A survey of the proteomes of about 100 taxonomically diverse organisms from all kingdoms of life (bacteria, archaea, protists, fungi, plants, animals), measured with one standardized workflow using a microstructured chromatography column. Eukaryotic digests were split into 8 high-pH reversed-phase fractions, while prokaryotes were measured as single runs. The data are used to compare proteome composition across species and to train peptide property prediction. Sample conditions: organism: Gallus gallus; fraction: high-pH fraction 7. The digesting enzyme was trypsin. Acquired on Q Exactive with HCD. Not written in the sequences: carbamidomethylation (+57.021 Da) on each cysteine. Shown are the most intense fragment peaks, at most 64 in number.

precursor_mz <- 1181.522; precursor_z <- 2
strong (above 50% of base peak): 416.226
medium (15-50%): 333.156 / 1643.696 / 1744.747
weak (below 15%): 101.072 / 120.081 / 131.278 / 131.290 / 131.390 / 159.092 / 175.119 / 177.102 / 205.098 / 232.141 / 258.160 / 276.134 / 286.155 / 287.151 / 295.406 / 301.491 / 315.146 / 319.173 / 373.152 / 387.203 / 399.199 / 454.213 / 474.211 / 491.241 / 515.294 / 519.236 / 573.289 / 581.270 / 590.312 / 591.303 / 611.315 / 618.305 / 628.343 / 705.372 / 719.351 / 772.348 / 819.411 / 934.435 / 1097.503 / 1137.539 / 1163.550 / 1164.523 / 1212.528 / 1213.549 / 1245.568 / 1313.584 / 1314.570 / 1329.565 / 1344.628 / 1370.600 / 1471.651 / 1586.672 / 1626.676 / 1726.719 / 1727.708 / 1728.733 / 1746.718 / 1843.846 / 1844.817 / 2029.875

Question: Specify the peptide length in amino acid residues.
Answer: Length: 21 residues.

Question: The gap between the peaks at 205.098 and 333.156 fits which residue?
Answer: Gap: 128.058 | Match: glutamine (Q) | Residue mass: 128.059

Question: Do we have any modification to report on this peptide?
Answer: Yes - oxidation to kynurenine on W16.

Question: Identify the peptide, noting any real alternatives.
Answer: GFQWVTGDTGTDYDNW(+3.99)VPSGR [90%]

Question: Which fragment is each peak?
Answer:
ion	m/z
imm Q	101.072
imm F	120.081
imm W	159.092
y1	175.119
a2	177.102
b2	205.098
y2	232.141
int. WV-CO	258.160
int. FQ	276.134
int. WV	286.155
b3-H2O	315.146
y3	319.173
b3	333.156
int. WVT	387.203
y4-NH3	399.199
y4	416.226
a4	491.241
y5	515.294
b4	519.236
a5	590.312
b5	618.305
y6	705.372
b6	719.351
y7	819.411
y8	934.435
y9	1097.503
y10	1212.528
y11	1313.584
y12	1370.600
y13	1471.651
y14	1586.672
y15-NH3	1626.676
y15	1643.696
y16-H2O	1726.719
y16-NH3	1727.708
y16	1744.747
y18	2029.875

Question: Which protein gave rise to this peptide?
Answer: Thrombomodulin (THBD, A0A8V0Z4G6, Gallus gallus), residues 107 to 127.

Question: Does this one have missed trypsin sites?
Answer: Missed cleavages: none.